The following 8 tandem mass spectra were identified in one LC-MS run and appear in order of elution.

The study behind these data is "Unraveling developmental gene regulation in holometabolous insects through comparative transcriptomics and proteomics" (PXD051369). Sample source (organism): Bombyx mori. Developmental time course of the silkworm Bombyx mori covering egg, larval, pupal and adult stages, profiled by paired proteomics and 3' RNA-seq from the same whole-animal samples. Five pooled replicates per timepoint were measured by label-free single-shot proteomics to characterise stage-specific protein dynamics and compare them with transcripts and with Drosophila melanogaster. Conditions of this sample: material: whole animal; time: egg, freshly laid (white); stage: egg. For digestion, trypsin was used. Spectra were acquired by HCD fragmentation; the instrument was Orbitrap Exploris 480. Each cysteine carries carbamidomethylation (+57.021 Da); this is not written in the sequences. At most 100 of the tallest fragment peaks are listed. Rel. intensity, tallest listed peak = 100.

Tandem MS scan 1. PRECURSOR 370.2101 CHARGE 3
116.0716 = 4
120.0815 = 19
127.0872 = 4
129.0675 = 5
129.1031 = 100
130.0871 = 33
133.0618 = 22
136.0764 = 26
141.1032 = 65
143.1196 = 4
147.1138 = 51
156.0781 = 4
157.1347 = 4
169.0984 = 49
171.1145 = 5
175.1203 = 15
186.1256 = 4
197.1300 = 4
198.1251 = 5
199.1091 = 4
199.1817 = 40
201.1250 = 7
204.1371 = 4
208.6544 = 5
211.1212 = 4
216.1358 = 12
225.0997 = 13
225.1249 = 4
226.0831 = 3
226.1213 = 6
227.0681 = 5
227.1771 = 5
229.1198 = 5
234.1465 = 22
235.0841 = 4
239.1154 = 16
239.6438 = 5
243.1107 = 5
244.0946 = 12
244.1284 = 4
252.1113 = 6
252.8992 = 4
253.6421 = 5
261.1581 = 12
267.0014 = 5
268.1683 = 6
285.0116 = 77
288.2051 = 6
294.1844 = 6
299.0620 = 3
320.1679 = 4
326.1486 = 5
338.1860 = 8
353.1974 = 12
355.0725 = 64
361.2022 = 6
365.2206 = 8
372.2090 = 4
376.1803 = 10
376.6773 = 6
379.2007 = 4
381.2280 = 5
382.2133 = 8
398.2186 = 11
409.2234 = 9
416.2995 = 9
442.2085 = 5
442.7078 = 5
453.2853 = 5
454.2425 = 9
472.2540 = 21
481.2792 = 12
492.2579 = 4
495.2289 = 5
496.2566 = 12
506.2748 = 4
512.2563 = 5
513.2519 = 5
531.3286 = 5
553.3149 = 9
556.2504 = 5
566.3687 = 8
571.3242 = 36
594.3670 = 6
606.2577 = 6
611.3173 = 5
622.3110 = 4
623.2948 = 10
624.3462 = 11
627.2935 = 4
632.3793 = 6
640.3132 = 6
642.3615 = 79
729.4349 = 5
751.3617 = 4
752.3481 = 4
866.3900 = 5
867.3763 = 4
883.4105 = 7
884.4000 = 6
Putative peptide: SKYPTDIRK via the M+1 peak
Certainty: 90%
Ion assignments: y1-H2O (129.1031) | y1-NH3 (130.0871) | Imm-Y (136.0764) | y1 (147.1138) | b2-H2O (198.1251) | b2-NH3 (199.1091) | y3²⁺ (208.6544) | b2 (216.1358) | y6²⁺ (365.2206) | b3 (379.2007) | y3 (416.2995) | b8-H2O²⁺ (472.2540) | y4 (531.3286) | y5 (632.3793) | y6 (729.4349)

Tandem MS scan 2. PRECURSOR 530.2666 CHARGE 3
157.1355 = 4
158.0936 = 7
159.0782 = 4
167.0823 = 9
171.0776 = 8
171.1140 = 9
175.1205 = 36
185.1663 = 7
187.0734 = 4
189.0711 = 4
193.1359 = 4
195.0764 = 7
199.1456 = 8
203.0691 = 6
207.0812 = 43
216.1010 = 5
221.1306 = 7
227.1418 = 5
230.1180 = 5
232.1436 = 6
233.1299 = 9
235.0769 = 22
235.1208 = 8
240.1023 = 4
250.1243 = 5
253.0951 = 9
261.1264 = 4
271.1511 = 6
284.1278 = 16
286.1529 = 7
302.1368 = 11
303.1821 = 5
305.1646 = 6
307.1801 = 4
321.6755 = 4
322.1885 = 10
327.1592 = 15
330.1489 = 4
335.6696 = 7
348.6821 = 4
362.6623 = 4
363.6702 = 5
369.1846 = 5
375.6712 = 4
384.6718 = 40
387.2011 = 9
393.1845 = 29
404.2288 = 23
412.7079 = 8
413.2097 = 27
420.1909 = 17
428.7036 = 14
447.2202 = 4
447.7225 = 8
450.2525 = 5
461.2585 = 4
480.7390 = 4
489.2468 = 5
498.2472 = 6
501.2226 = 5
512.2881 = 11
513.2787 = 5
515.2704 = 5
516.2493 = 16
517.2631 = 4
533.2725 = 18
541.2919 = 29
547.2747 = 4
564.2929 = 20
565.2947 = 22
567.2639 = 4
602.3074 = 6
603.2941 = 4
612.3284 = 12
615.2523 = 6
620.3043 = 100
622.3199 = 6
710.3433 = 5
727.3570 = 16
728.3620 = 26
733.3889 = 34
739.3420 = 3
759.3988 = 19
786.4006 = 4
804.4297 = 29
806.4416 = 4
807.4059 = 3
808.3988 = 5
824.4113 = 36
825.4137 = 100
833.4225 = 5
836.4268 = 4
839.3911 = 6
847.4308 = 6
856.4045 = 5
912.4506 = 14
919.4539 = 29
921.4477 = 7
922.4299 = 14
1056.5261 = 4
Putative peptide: [Acetyl]-KNTFHDAISETQR
Certainty: 85%
Ion assignments: y1-NH3 (158.0936) | b1 (171.1140) | y1 (175.1205) | y2-NH3 (286.1529) | y2 (303.1821) | b5-NH3²⁺ (327.1592) | b5²⁺ (335.6696) | b3-NH3 (369.1846) | b6-NH3²⁺ (384.6718) | y3-NH3 (387.2011) | b6²⁺ (393.1845) | y3 (404.2288) | b7-NH3²⁺ (420.1909) | b7²⁺ (428.7036) | b4-H2O (515.2704) | b4-NH3 (516.2493) | b4 (533.2725) | y5 (620.3043) | y6 (733.3889) | y7 (804.4297) | b7 (856.4045) | y8 (919.4539) | b9 (1056.5261)

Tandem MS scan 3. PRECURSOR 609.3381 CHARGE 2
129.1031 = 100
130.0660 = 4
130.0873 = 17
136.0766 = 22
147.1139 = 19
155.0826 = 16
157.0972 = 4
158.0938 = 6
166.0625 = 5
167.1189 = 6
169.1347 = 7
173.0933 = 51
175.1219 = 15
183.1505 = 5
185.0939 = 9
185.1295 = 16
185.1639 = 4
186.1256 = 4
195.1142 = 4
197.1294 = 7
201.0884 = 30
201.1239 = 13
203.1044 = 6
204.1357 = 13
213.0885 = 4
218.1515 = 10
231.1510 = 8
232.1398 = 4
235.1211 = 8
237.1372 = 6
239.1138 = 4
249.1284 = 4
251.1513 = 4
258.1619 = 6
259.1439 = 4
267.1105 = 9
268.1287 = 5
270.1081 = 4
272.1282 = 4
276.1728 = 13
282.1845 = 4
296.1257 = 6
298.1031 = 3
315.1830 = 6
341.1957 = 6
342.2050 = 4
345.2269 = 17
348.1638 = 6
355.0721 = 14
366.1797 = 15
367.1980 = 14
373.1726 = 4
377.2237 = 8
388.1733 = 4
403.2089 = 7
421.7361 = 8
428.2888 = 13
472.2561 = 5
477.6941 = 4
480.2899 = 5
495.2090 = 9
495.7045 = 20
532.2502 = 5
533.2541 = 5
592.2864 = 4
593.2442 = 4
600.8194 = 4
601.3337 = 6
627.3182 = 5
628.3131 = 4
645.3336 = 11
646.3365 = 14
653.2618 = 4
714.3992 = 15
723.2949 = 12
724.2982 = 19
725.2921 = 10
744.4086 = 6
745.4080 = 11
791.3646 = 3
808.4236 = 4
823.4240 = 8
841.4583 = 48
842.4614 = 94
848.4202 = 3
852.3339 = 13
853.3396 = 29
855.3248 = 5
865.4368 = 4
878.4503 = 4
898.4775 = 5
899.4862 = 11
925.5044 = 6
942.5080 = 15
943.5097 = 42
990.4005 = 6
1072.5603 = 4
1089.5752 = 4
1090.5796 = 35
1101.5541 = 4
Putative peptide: KFTPVLENNR
Certainty: 90%
Ion assignments: y1-NH3 (158.0938) | y1 (175.1219) | b2-H2O (258.1619) | b2-NH3 (259.1439) | b2 (276.1728) | b3 (377.2237) | y3 (403.2089) | y4 (532.2502) | precursor-NH3²⁺ (600.8194) | y5-H2O (627.3182) | y5-NH3 (628.3131) | y5 (645.3336) | y6 (744.4086) | y7 (841.4583) | y8 (942.5080) | y9-NH3 (1072.5603) | y9 (1089.5752)

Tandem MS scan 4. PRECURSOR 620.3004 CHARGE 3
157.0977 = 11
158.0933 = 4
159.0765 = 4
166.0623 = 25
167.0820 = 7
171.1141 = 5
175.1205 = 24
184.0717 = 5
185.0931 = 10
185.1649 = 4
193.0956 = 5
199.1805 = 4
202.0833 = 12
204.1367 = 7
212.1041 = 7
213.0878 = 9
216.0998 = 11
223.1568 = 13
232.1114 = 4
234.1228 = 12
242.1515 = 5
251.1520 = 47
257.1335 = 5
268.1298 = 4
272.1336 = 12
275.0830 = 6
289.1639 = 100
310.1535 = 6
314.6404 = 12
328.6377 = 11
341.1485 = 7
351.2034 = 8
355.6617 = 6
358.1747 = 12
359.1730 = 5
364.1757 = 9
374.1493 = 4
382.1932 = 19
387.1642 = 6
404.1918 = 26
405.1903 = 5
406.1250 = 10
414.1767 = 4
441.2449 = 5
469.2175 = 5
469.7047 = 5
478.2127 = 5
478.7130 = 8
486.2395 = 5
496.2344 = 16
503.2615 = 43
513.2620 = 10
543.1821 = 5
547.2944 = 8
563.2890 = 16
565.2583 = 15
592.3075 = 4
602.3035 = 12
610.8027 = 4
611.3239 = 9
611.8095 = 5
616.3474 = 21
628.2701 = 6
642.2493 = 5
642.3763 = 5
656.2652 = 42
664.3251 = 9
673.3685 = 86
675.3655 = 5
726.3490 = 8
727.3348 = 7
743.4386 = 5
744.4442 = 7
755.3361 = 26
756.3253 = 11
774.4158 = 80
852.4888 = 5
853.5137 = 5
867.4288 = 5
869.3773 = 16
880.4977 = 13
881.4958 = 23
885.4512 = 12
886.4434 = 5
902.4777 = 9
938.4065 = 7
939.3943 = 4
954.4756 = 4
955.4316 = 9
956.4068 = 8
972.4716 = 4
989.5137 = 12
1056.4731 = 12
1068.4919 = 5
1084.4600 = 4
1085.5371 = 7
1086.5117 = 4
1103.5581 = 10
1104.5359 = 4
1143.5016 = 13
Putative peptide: IHMNCVNSQTGLVDNR via the M+1 peak
Certainty: 99%
Ion assignments: y1-NH3 (158.0933) | internal-TG (159.0765) | internal-GL (171.1141) | y1 (175.1205) | internal-NS-H2O (184.0717) | internal-NS (202.0833) | internal-SQ (216.0998) | a2 (223.1568) | b2 (251.1520) | y2-NH3 (272.1336) | internal-NC (275.0830) | y2 (289.1639) | b5²⁺ (328.6377) | b3-H2O (364.1757) | internal-NCV (374.1493) | b3 (382.1932) | y3-NH3 (387.1642) | y3 (404.1918) | internal-MNC (406.1250) | b8-H2O²⁺ (469.7047) | b8²⁺ (478.7130) | y4-NH3 (486.2395) | b4 (496.2344) | y4 (503.2615) | internal-HMNC (543.1821) | y5 (616.3474) | a5 (628.2701) | b5 (656.2652) | y6 (673.3685) | b6 (755.3361) | y7 (774.4158) | b7 (869.3773) | y8-NH3 (885.4512) | y8 (902.4777) | b8-H2O (938.4065) | b8-NH3 (939.3943) | b8 (956.4068) | y9-NH3 (972.4716) | y9 (989.5137) | a9 (1056.4731) | b9 (1084.4600) | y10-H2O (1085.5371) | y10-NH3 (1086.5117) | y10 (1103.5581)

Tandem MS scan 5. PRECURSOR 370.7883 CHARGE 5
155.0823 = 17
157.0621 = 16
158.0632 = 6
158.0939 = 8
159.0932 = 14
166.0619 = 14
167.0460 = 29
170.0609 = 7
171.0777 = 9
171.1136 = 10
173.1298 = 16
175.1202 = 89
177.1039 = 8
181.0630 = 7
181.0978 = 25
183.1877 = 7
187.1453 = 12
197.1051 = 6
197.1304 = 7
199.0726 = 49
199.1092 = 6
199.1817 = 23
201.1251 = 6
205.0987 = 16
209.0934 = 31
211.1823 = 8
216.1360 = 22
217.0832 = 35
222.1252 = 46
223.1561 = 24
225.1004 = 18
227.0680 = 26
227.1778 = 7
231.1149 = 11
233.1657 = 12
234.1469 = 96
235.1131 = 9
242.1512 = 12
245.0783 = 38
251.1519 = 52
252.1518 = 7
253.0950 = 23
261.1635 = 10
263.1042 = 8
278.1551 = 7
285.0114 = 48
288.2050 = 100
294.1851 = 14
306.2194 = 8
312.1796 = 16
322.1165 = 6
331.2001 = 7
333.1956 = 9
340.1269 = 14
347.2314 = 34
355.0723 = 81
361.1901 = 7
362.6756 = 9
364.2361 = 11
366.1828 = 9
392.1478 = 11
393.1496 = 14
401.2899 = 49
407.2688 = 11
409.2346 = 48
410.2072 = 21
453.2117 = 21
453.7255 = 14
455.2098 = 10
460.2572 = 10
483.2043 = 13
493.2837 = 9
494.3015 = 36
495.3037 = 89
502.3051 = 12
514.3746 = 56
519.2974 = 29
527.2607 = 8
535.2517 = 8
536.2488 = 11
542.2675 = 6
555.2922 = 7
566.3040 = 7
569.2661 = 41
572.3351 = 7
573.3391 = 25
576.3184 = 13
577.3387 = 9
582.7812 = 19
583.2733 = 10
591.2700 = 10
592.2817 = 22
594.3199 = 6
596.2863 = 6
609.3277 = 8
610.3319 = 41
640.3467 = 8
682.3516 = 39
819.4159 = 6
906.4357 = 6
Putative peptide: TIHDSLQFSHLCPHR via the M+2 peak
Certainty: 99%
Ion assignments: y1-NH3 (158.0939) | y1 (175.1202) | a2 (187.1453) | b2-H2O (197.1304) | y2 (312.1796) | y3 (409.2346) | y6²⁺ (410.2072) | y7²⁺ (453.7255) | y8²⁺ (527.2607) | b5-H2O (536.2488) | y4 (569.2661) | y9-NH3²⁺ (582.7812) | y5 (682.3516) | y6 (819.4159) | y7 (906.4357)

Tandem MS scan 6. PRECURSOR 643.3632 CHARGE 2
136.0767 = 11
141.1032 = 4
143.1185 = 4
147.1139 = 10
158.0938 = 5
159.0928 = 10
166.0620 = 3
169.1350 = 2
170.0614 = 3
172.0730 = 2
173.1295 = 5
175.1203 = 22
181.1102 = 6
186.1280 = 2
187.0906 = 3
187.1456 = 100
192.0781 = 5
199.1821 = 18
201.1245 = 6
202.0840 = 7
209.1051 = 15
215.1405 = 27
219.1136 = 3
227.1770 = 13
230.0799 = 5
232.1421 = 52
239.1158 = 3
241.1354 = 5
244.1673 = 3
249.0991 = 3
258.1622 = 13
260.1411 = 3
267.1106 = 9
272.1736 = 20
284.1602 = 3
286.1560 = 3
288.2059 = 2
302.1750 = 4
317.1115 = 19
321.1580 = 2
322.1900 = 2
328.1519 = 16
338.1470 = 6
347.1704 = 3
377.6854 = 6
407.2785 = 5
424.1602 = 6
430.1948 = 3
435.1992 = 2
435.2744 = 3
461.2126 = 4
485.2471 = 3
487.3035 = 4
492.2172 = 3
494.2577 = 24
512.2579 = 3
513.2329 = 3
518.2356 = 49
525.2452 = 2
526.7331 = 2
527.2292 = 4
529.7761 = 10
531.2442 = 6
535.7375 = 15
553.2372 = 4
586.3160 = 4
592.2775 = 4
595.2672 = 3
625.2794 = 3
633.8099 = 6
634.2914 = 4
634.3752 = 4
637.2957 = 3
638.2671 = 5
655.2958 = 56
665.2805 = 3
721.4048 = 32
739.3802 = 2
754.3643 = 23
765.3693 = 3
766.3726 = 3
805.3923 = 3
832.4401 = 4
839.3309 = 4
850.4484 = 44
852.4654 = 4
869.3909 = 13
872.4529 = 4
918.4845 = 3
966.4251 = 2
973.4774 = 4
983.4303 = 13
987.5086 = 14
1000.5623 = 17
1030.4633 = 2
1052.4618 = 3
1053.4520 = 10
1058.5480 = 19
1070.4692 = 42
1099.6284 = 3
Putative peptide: ILAHESFAQLR via the M+1 peak
Certainty: 99%
Ion assignments: y1-NH3 (158.0938) | y1 (175.1203) | a2 (199.1821) | b2 (227.1770) | y2 (288.2059) | internal-LAH (322.1900) | internal-AHE (338.1470) | a4 (407.2785) | b4 (435.2744) | y8-H2O²⁺ (485.2471) | y4 (487.3035) | y8²⁺ (494.2577) | y9²⁺ (529.7761) | y10²⁺ (586.3160) | y5 (634.3752) | y6 (721.4048) | y7-H2O (832.4401) | y7 (850.4484) | y8 (987.5086) | y9 (1058.5480)

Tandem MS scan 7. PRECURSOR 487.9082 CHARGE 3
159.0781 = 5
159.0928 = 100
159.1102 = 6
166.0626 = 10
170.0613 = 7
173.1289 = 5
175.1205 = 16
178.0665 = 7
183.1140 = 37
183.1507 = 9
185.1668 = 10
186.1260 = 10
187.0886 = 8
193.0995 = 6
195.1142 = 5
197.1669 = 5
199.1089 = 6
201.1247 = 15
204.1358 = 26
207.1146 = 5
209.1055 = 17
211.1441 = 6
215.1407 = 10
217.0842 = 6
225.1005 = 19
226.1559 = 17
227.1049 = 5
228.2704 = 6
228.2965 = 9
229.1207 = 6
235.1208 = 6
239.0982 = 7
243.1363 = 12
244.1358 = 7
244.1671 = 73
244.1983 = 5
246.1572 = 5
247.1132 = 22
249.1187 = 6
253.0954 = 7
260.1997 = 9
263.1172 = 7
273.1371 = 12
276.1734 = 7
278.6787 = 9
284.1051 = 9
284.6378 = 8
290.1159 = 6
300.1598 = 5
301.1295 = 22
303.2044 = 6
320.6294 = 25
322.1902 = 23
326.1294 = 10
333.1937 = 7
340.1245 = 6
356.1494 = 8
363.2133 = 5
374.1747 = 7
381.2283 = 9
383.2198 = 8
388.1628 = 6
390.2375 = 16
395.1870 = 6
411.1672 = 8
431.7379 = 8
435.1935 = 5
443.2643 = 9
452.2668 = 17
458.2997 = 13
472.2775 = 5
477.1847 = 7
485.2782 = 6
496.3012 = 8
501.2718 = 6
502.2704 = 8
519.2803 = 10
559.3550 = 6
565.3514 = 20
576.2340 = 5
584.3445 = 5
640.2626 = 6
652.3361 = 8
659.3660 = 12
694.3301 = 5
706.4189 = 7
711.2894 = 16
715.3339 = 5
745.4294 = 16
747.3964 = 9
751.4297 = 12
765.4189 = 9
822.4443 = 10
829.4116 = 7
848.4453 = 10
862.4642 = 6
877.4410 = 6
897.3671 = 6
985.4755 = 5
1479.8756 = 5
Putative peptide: YHSHDAWLAHPK
Certainty: 99%
Ion assignments: Imm-W (159.0928) | y2-H2O (226.1559) | y2 (244.1671) | b4²⁺ (263.1172) | a2 (273.1371) | b2 (301.1295) | b5²⁺ (320.6294) | internal-LAH (322.1902) | internal-SHD (340.1245) | b6²⁺ (356.1494) | y3-H2O (363.2133) | y3 (381.2283) | b3 (388.1628) | internal-SHDA (411.1672) | y4 (452.2668) | internal-HSHD (477.1847) | y5 (565.3514) | b5 (640.2626) | b6 (711.2894) | y6 (751.4297) | b7 (897.3671)

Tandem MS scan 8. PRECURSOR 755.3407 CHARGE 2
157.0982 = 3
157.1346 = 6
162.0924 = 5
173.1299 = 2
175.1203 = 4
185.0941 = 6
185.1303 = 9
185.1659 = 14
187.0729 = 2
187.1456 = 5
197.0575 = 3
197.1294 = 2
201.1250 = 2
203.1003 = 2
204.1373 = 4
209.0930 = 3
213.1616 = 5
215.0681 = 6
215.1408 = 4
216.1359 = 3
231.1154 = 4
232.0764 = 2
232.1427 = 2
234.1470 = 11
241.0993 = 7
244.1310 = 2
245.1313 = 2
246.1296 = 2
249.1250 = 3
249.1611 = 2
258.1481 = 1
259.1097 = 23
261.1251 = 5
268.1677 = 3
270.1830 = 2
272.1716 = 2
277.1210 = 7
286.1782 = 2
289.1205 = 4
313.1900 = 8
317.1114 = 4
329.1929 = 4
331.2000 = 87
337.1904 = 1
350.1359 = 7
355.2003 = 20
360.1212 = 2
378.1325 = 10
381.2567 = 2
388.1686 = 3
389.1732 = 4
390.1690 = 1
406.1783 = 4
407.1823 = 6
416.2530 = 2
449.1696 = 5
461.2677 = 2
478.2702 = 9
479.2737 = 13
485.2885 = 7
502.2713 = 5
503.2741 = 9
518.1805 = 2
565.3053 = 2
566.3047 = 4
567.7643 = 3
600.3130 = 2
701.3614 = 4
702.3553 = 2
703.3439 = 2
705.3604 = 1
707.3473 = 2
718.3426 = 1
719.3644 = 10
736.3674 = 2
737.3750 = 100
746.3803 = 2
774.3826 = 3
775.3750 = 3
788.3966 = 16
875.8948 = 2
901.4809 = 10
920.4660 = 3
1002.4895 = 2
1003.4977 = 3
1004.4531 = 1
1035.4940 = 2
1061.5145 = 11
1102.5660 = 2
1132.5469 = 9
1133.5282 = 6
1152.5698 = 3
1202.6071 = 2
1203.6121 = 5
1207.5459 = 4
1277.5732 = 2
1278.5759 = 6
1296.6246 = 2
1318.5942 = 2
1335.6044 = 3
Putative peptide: [Acetyl]-DGYACLSTDGVGPR
Certainty: 85%
Ion assignments: y1 (175.1203) | a2 (187.0729) | b2-H2O (197.0575) | b2 (215.0681) | y2 (272.1716) | y3 (329.1929) | a3 (350.1359) | b3-H2O (360.1212) | b3 (378.1325) | b4 (449.1696) | y5 (485.2885) | y6 (600.3130) | y7 (701.3614) | y8 (788.3966) | y9 (901.4809) | y10 (1061.5145) | y11 (1132.5469) | y12-NH3 (1278.5759) | y13-NH3 (1335.6044)